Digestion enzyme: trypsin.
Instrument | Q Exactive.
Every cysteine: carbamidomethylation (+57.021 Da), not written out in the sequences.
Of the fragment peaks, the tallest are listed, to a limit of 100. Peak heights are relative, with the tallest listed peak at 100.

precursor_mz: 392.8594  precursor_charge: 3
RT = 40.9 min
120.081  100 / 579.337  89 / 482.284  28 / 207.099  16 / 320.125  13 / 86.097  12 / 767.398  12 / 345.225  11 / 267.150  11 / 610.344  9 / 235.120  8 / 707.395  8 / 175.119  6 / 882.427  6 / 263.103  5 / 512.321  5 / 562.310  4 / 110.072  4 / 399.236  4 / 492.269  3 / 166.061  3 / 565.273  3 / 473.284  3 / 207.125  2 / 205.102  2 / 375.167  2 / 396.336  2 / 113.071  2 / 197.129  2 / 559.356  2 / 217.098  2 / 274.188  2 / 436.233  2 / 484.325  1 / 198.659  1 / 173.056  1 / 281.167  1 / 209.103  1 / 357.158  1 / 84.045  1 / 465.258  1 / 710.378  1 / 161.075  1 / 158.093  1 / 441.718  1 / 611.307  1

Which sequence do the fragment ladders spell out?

At charge 3+, a precursor m/z of 392.8594 gives a neutral mass of 1175.556 Da.

y series, C-terminal residue first, counted from water plus a proton (19.018):
y1 175.119: +156.101 = R
y2 274.188: +99.069 = V
y3 345.225: +71.037 = A
y4 482.284: +137.059 = H
y5 579.337: +97.053 = P
y6 710.378: +131.041 = M
y7 767.398: +57.020 = G
y8 882.427: +115.029 = D
What remains between the final y ion and the whole peptide (MH+)? 294.14 = possibly F + F

What the steps support is <gap 294.14>DGMPHAVR; they leave the rest open.

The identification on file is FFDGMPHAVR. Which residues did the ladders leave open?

FF accounts for the 294.14 gap (calc. 294.137).
The peptide's calculated mass is 1175.555 Da.

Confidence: 99%
Ions assigned:
- 110.07: imm(H)
- 120.08: imm(F)
- 158.09: y1-NH3+
- 173.06: int DG
- 175.12: y1+
- 207.13: int PH-CO
- 209.10: int HA
- 235.12: int PH
- 263.10: int FD
- 267.15: a2+
- 274.19: y2+
- 320.13: int FDG
- 345.23: y3+
- 441.72: y8++
- 465.26: y4-NH3+
- 482.28: y4+
- 562.31: y5-NH3+
- 579.34: y5+
- 710.38: y6+
- 767.40: y7+
- 882.43: y8+